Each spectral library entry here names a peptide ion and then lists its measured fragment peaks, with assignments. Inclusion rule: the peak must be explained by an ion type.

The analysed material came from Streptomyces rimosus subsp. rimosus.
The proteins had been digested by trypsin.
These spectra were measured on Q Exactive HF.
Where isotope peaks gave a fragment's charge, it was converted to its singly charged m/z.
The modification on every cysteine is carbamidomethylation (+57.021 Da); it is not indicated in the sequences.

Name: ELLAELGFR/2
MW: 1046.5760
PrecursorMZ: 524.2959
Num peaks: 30
84.045 95 imm. E-H2O
86.097 999 imm. L/I
102.056 106 a1
112.087 32 imm. R-NH3
120.081 152 imm. F
143.118 29 internal-LG-CO
157.134 72 internal-LA-CO
158.093 38 y1-NH3
171.113 16 internal-LG
175.120 175 y1
185.129 65 internal-LA
201.087 78 internal-AE
205.096 13 internal-GF
215.140 435 a2
225.124 52 b2-H2O
243.134 205 b2
305.162 34 y2-NH3
314.171 65 internal-LAE
322.188 33 y2
356.221 14 b3
362.184 23 y3-NH3
379.210 135 y3
409.246 23 b4-H2O
475.267 27 y4-NH3
492.294 259 y4
603.327 29 y5-H2O
621.337 292 y5
692.374 504 y6
805.459 350 y7
918.537 17 y8
Probability correct: 99%

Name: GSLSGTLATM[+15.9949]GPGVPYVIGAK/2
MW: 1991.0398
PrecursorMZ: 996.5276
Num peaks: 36
147.113 60 y1
201.124 28 y2-NH3
218.151 31 y2
240.135 56 b3-H2O
246.109 28 internal-SGT
254.151 36 internal-PGV
258.146 29 b3
261.123 47 internal-PY
275.172 289 y3
345.179 30 b4
360.192 115 internal-VPY
388.257 241 y4
473.277 53 internal-PYVI
485.234 105 b6-H2O
487.325 106 y5
503.249 31 b6
598.323 111 b7-H2O
601.340 41 internal-PYVIGA
669.361 108 b8-H2O
747.442 999 y7
770.406 45 b9-H2O
846.513 29 y8
903.528 21 y9
917.442 69 b10-H2O
1000.586 286 y10
1057.607 531 y11
1140.643 89 y12-CH4SO
1204.641 127 y12
1227.602 49 b14-H2O
1241.690 169 y13-CH4SO
1305.690 269 y13
1312.730 161 y14-CH4SO
1358.722 36 y14-H2O
1376.726 224 y14
1489.816 60 y15
1572.838 79 y16-H2O
Probability correct: 99%